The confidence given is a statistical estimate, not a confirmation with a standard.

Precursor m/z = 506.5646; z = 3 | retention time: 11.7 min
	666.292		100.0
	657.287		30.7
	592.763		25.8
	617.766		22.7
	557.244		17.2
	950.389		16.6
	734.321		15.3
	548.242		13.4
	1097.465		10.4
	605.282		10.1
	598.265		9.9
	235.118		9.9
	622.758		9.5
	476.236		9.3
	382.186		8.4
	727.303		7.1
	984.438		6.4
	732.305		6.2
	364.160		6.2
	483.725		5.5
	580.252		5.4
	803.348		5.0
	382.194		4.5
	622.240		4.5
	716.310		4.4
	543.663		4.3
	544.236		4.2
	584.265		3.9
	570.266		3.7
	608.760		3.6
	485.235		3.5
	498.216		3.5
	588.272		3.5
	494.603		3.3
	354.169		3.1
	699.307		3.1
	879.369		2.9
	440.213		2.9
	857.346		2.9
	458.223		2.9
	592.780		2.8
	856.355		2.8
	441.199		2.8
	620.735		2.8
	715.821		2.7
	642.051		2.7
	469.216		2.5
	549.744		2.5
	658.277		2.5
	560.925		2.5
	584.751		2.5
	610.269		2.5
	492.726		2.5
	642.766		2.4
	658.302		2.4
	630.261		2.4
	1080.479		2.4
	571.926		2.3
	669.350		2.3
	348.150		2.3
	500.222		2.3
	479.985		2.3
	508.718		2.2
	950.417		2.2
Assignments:
476.236 y(4)
605.282 y(5)
734.321 y(6)
950.389 y(8)
1097.465 y(9)
617.766 y(10)^2+
666.292 y(11)^2+
715.821 y(12)^2+
458.223 y(4)-18
716.310 y(6)-18
608.760 y(10)-18^2+
657.287 y(11)-18^2+
235.118 int. PH
382.186 int. PHF
598.265 int. PHFSE
727.303 int. PHFSEE
Potential peptides:
1. SVPHFSEEEKEAE (0.99)
PTMs: none | Elemental formula: C65H96N16O26 | Precursor error: +2.5 ppm | Explained intensity: 55% | Bond coverage: 8 of 12 | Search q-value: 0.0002 | Source protein: Neuroendocrine protein 7B2 (Scg5, P12961) | Position in protein: 200-212 | Taxon: Mus musculus | Measured neutral mass: 1516.672 Da | Residues whose order the peaks leave open: S6-E7, K10-E13

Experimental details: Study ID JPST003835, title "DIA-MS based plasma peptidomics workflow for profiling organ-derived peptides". Sample organism: Mus musculus. The study builds a DIA-MS peptidomics workflow for mouse plasma, using organ-derived peptides to make empirical spectral libraries. Peptide extracts from plasma and eleven organs were acquired by DDA and DIA, used to build libraries, and then applied to plasma DIA data. Experimental condition: material: cerebellum; extract: endogenous peptide extract. No protease was used to prepare these peptides. Instrument for these spectra: timsTOF HT.